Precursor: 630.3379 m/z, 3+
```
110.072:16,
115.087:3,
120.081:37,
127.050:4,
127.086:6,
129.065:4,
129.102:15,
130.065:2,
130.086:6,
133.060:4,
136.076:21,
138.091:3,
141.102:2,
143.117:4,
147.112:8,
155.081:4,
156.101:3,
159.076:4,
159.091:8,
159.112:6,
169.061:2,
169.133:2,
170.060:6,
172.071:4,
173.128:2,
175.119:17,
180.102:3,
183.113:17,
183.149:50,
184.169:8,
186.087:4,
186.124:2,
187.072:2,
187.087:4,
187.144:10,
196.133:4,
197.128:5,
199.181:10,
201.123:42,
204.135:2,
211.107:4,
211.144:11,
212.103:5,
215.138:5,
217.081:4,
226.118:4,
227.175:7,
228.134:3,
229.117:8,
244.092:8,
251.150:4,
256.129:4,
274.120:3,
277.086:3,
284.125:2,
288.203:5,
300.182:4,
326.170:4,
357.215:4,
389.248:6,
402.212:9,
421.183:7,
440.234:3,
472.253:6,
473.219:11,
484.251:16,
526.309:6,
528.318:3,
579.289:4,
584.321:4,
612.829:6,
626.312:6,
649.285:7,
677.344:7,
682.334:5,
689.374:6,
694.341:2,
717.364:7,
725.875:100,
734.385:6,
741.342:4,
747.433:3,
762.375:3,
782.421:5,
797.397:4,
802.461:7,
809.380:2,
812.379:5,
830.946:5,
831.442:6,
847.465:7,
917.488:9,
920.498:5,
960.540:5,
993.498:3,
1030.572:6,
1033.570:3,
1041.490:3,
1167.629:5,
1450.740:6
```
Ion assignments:
725.875: y11++
201.123: a2+
136.076: immonium Y
175.119: y1+
110.072: immonium H
917.488: y7+
229.117: b2+
677.344: y10++
802.461: y6+
717.364: y11-NH3++
421.183: int. PE[+57.0215]H
831.442: y13++ M+1
1450.740: y11+
526.309: y4+
689.374: y5+
1030.572: y8+
389.248: y3+
830.946: y13++
1167.629: y9+
782.421: y12++
211.107: b2-H2O+
584.321: y9++
326.170: b3+
762.375: int. PE[+57.0215]HIDI
186.124: y3-H2O++
Interpretation: EVPIPE[+57.0215]HIDIYHLTR
Confidence: fair
Not ruled out: EVPIPEH[+57.0215]IDIYHLTR [speculative]
Protein's organism: Homo sapiens

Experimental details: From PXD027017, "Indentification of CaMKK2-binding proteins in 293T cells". Material from Homo sapiens was analysed. Sample conditions: strain: HEK293T; material: cells; genotype: Flag empty vector; treatment: pull-down control (Flag empty vector); extract: anti-Flag immunoprecipitate. Protease for the digest: trypsin. The instrument was Q Exactive, and the fragmentation method was HCD.